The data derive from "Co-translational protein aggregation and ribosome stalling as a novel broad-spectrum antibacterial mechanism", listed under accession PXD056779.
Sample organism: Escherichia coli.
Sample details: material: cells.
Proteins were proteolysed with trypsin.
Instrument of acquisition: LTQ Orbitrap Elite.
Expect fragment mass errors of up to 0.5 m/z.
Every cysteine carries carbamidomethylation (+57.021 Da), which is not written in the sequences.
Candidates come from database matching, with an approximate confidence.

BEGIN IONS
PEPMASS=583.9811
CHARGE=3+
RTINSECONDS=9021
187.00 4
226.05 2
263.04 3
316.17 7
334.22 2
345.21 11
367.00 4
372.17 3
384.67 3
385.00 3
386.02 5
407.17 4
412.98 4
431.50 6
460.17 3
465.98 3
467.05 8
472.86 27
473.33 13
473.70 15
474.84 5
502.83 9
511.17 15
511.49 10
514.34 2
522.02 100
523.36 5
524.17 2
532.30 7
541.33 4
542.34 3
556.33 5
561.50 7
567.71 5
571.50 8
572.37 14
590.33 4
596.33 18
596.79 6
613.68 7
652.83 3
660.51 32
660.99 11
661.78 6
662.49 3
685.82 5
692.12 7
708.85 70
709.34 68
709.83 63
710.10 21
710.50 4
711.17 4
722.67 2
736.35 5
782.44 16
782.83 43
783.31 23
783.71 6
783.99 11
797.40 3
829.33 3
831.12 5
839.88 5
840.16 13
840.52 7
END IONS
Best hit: ADFPQAVAYATQALKR
Certainty: high
Not ruled out: none in contention
Chemical formula: C79H124N22O23 | Precursor mass error: +0.3 ppm | Explained intensity: 39% | Backbone bonds with an ion: 6 of 15 | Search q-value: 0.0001 | From protein: Uncharacterized protein YphG (yphG, P76585) | Organism: Escherichia coli | Order not fixed by the main ion series: A6-V7, A8-R16
Annotated peaks:
b_2 187.00
b_3 334.22
y_8-H2O 2+ or y_13-H2O 3+ 467.05
b_9-H2O 2+ or y_13 3+ 473.33
y_9 2+ 511.17
y_14 3+ 522.02
y_11 2+ 596.33
y_12 2+ 660.51
y_13 2+ 708.85
y_14 2+ 782.83
y_15 2+ 840.16